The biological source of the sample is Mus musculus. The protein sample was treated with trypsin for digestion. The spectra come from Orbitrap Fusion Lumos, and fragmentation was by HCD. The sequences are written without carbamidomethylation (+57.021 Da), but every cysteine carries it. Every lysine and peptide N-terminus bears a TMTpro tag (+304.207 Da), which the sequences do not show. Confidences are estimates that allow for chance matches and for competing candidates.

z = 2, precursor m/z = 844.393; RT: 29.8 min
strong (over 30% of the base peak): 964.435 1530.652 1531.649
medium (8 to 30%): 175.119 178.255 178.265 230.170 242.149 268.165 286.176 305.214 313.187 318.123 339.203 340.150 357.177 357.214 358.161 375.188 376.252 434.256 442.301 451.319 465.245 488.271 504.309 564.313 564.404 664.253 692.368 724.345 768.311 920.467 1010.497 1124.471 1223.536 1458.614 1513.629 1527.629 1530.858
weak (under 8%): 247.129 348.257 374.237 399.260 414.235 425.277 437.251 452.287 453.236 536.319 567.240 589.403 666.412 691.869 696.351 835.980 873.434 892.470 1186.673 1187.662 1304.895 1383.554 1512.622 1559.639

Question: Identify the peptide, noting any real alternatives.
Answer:
- CVCPVSNTMCR - high, 99%

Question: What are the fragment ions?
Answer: 964.44 y8, 724.35 b3, 305.21 intact tag, 465.25 b1, 1124.47 y9, 564.31 b2, 1223.54 y10, 175.12 y1, 318.12 y2-NH3, 920.47 b5, 768.31 y6, 664.25 y5-NH3, 696.35 a3, 536.32 a2, 437.25 a1, 567.24 y4, 892.47 a5